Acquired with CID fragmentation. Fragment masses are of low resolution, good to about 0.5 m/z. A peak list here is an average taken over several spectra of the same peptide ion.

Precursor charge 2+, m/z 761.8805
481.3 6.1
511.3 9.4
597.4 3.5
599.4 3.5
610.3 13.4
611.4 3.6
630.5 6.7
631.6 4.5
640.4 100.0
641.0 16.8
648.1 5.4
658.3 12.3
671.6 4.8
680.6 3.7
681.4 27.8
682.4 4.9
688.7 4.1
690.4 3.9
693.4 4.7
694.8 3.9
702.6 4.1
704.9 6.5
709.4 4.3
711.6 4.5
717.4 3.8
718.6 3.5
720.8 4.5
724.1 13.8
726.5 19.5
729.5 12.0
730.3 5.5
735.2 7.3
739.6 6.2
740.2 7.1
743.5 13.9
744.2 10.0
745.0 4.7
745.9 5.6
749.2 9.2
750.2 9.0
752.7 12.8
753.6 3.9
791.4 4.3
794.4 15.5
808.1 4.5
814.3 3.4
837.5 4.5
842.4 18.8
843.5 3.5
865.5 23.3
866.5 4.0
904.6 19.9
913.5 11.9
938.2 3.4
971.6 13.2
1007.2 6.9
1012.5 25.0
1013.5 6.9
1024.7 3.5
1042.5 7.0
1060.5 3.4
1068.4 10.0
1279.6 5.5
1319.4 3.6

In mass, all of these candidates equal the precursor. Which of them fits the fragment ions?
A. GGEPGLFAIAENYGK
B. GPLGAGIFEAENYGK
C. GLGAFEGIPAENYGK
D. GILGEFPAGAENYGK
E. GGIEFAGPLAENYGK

Answer A: GGEPGLFAIAENYGK.

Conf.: 0.99
Ions assigned:
- y(4), 481.3
- b(6), 511.3
- y(5), 610.3
- y(5) iso1, 611.4
- y(12)²⁺, 640.4
- b(7), 658.3
- y(6), 681.4
- y(6) iso1, 682.4
- y(13)²⁺, 704.9
- b(8), 729.5
- precursor-H2O²⁺, 752.7
- y(7), 794.4
- b(9), 842.4
- b(9) iso1, 843.5
- y(8), 865.5
- y(8) iso1, 866.5
- b(10), 913.5
- y(9), 1012.5
- y(9) iso1, 1013.5
- b(11), 1042.5
- y(12), 1279.6